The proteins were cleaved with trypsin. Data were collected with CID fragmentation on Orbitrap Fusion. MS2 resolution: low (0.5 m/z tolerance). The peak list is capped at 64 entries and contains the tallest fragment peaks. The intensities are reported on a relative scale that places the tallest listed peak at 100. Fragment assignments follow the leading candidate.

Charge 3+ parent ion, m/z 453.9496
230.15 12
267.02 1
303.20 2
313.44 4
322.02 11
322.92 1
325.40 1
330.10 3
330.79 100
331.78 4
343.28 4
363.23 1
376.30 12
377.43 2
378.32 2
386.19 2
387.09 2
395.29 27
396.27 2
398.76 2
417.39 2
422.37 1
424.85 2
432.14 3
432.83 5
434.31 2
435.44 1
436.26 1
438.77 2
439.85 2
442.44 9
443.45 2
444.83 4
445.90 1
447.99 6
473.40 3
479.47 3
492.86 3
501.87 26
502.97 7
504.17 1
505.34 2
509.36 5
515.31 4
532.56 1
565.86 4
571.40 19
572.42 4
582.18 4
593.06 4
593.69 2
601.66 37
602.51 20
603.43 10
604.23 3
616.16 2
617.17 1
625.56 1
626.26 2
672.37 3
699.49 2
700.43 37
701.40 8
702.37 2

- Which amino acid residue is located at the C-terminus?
  The residue is lysine (K).

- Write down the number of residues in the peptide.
  It has 7 residues.

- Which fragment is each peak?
  330.79 is y3²⁺, 343.28 is b1, 376.30 is y1, 377.43 is y1 isotope, 395.29 is y4²⁺, 442.44 is b2, 443.45 is b2 isotope, 492.86 is b6²⁺, 509.36 is y6²⁺, 571.40 is b3, 572.42 is b3 isotope, 700.43 is b4, 701.40 is b4 isotope

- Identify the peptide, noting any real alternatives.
    (+229.16)-IVEEQRK(+229.16) 98%

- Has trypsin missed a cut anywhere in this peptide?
  1 altogether: after R6.

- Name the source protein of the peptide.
  Arginine and glutamate-rich protein 1 (ARGLU1, Q9NWB6), residues 226 to 232.